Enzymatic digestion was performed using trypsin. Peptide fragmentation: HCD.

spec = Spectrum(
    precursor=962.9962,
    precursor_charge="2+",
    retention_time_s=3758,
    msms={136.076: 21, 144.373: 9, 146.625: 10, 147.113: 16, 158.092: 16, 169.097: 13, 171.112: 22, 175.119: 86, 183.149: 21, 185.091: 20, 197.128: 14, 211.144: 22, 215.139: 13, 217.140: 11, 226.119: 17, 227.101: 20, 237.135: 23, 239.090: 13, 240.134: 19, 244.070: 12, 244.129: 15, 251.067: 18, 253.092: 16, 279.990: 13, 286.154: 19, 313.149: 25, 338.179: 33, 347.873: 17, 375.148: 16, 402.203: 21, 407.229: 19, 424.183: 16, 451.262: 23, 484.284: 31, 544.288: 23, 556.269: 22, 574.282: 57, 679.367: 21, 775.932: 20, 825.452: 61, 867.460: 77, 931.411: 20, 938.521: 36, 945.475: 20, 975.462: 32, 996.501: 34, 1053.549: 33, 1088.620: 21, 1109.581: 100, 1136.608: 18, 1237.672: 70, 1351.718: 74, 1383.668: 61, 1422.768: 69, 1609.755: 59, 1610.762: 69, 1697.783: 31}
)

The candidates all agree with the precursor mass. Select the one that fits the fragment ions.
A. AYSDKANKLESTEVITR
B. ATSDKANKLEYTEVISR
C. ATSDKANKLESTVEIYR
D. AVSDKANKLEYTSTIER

ATSDKANKLESTVEIYR (C). Ion matches (b and y): 1 for A, 10 for B, 13 for C and 2 for D.

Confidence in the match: highly likely, 90%
Ion assignments:
y1	175.119
y2	338.179
y3	451.262
y5	679.367
y7	867.460
y8	996.501
y9	1109.581
y10	1237.672
y11	1351.718
y12	1422.768
y13 2+	775.932
b4	375.148
b6	574.282
y1-NH3	158.092
b6-H2O	556.269
internal-DK	244.129
Imm-Y	136.076